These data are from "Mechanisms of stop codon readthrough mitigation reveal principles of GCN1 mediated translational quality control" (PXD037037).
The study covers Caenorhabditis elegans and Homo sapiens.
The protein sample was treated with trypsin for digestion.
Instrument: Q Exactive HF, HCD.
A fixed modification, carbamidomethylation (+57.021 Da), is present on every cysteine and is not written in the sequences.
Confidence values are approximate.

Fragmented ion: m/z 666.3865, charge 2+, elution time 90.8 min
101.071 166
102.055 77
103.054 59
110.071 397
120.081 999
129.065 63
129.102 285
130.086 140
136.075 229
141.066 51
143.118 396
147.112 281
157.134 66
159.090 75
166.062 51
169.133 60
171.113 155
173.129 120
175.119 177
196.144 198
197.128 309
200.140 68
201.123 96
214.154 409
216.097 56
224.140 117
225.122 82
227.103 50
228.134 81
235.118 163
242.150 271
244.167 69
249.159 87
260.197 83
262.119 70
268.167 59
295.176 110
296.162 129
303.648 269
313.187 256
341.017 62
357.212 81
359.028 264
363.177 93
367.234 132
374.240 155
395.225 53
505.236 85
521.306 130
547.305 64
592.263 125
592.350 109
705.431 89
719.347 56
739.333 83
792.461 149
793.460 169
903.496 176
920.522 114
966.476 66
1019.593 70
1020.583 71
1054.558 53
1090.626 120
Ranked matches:
1. QLAVQSLAFNLK (prob. 99%)
Modifications: none | Molecular formula: C61H102N16O17 | Precursor error: -1.8 ppm | Matched intensity: 62% | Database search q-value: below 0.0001 | From protein: Ubiquitin-conjugating enzyme E2 J2 (UBE2J2, Q8N2K1) | Order not shown by the fragments: Q1-L2
Peak identities:
120.081 immonium F
214.154 a2+
143.118 int AV-CO
129.102 y1-H2O+
147.112 y1+
242.150 b2+
313.187 b3+
903.496 y8-NH3+
793.460 b8-H2O+
101.071 a1+
374.240 y3+
171.113 int AV
792.461 y7+
130.086 y1-NH3+
521.306 y4+
296.162 b3-NH3+
1090.626 y10+
173.129 int SL-CO
224.140 b2-H2O+
920.522 y8+
295.176 b3-H2O+
592.350 y5+
201.123 int SL
705.431 y6+
260.197 y2+
225.122 b2-NH3+
228.134 int VQ
357.212 y3-NH3+
1019.593 y9+
262.119 int FN
200.140 int VQ-CO
216.097 int QS
1054.558 b10-H2O+
395.225 b4-NH3+